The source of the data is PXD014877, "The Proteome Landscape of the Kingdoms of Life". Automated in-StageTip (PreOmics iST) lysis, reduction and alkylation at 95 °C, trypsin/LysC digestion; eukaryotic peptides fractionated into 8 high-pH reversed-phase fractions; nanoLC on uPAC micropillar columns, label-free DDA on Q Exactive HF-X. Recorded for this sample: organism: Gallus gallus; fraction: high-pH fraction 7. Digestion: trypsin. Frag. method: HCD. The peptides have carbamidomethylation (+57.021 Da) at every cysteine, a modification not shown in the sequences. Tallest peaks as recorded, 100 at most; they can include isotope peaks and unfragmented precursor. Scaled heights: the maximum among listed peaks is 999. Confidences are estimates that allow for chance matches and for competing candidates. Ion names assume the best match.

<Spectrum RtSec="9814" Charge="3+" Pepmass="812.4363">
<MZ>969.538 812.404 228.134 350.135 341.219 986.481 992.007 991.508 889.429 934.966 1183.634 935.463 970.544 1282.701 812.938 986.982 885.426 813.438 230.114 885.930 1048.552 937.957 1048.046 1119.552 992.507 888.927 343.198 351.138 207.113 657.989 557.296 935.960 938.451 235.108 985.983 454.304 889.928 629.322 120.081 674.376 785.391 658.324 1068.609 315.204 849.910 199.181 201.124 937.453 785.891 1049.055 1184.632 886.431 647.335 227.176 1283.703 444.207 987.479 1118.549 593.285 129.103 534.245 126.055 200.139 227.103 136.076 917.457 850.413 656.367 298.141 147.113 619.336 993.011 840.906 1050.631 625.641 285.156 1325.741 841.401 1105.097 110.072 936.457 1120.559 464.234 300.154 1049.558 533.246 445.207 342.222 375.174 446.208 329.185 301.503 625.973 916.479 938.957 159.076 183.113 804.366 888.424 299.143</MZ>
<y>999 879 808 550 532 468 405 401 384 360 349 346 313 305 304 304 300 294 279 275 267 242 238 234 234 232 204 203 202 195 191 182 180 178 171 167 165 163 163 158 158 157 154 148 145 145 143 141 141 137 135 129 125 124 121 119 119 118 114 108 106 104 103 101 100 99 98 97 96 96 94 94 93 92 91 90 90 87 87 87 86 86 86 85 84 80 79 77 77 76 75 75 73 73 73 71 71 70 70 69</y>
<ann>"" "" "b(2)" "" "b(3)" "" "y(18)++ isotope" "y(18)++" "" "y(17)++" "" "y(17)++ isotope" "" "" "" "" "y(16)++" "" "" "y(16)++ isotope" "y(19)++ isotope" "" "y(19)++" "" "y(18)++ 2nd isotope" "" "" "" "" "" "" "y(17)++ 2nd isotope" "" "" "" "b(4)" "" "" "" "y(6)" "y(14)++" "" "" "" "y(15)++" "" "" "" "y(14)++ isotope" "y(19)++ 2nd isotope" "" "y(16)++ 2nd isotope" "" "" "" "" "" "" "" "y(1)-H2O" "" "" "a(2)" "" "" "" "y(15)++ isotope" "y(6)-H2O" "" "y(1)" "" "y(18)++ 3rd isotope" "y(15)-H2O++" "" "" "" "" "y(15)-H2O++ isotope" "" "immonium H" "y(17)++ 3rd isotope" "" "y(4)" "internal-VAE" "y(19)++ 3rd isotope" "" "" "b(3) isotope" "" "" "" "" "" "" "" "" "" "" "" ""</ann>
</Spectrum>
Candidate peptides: {"LNIIIVAEGAIDCHNKPITSEK": "confident, 99%"}
Mods: only the fixed ones; Calculated monoisotopic mass: 2434.2890 Da; Explained intensity: 35%; Backbone bonds with an ion: 10 of 21; Neutral mass: 2434.287 Da